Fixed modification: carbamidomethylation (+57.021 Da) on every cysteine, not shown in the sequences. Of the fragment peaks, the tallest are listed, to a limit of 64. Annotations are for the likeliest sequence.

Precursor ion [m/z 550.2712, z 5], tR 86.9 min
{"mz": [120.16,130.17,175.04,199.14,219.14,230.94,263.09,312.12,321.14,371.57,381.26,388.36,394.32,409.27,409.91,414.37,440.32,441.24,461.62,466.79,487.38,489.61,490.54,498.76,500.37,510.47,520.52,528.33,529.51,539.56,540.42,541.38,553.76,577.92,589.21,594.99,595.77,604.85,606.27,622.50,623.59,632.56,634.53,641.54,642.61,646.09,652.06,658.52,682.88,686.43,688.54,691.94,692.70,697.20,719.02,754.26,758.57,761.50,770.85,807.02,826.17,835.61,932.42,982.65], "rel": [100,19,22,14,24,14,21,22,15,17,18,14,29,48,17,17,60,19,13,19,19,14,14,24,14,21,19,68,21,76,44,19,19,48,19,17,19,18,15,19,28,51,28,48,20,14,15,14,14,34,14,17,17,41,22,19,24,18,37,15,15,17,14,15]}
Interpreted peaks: 175.04 y1 +R, 312.12 y2 +H, 440.32 y3 +Q, 539.56 y4 +V, 686.43 y5 +F, 409.27 y6²⁺ +M, 932.42 y7 +D, 466.79 y7²⁺, 604.85 y9²⁺ +EF, 528.33 b4, 641.54 b5 +L, 982.65 b8 +LLD, 632.56 b11²⁺ +HGS, 770.85 b13²⁺ +FE, 381.26 b3-H2O, 697.20 b12-H2O²⁺ or y17-H2O³⁺, 120.16 F immonium, 441.24 y3+i, 529.51 b4+i, 642.61 b5+i
Rank 1: ERIELLLDHGSFEEFDMFVQHR, 99%
Modifications: none
Calculated monoisotopic mass: 2746.3173 Da
Mass error: +0.8 ppm
Matched intensity: 47%
Backbone bonds with an ion: 12 of 21
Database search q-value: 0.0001

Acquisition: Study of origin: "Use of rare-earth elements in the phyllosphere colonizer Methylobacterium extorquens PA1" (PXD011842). Species of origin: Methylorubrum extorquens PA1. The sample: strain: PA1; material: bacterial cells. Proteins were cut into peptides with trypsin. Instrument used: Orbitrap Fusion. Fragmentation used: HCD. Fragment tolerance: 0.5 m/z.